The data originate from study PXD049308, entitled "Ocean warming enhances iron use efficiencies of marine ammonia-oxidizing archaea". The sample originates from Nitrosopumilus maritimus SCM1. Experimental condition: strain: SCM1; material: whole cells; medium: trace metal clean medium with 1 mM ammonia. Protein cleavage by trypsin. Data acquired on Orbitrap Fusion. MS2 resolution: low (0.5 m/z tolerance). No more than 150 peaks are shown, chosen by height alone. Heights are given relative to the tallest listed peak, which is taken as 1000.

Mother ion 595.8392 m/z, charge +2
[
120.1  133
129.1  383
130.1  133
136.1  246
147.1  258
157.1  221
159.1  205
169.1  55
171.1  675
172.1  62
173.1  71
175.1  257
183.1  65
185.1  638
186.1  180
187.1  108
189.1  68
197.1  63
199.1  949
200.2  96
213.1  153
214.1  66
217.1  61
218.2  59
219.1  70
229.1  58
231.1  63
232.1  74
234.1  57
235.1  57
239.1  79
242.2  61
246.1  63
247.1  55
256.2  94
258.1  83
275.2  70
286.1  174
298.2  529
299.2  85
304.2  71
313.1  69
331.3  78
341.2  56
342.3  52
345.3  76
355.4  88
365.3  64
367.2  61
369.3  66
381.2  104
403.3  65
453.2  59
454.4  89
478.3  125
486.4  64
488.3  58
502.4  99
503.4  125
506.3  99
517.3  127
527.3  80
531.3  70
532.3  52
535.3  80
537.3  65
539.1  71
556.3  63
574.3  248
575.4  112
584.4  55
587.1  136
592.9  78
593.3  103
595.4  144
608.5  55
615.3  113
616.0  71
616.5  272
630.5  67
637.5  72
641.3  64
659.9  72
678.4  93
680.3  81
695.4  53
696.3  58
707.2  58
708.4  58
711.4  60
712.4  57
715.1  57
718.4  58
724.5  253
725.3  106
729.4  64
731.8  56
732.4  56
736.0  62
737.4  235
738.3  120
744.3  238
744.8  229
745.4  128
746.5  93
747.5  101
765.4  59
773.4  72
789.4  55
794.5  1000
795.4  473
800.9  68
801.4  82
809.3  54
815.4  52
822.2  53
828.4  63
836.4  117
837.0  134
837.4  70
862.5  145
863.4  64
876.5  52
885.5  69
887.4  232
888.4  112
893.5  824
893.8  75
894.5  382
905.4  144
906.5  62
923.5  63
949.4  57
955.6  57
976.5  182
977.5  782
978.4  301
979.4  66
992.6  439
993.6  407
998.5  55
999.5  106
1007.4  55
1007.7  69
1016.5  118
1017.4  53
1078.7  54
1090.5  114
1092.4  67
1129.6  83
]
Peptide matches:
#1 VVVVGYGWVGR [99%]
Elemental formula: C57H87N15O13
Matched intensity: 35%
Backbone bonds with an ion: 9 of 10
Protein: Adenosylhomocysteinase (Nmar_0964, A9A2E9)
Location: 209-219
Organism: Nitrosopumilus maritimus
Observed mass: 1189.664 Da
Marked peaks: immonium Y (136.1), y1-H2O (157.1), immonium W (159.1), a2 (171.1), y1 (175.1), b2 (199.1), y2 (232.1), b3 (298.2), y3 (331.3), b5 (454.4), y4 (517.3), y5 (574.3), y5 M+1 (575.4), precursor-H2O++ (587.1), y6 (737.4), y6 M+1 (738.3), y7 (794.5), y7 M+1 (795.4), y8-NH3 (876.5), y8 (893.5), y9 (992.6), b10-H2O (998.5), b10 (1016.5), b10 M+1 (1017.4)